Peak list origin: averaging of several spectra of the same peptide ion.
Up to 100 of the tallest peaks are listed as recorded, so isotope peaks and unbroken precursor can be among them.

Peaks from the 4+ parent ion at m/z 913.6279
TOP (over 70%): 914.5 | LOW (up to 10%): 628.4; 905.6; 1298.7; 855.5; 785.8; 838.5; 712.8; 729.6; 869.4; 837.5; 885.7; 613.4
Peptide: EMHNTDDADEHEETVSVNGNEGEEQQVLTEHE, probability 60%
Ion assignments: b5 = 613.4, y5 = 628.4, b12²⁺ = 712.8, b21³⁺ = 785.8, y7-H2O = 837.5, y7-NH3 = 838.5, y7 = 855.5, y11 = 1298.7

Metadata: The sample material stems from Zea mays. The fragments were produced by HCD. Fragments were measured at unit resolution, so match them within 0.5 m/z.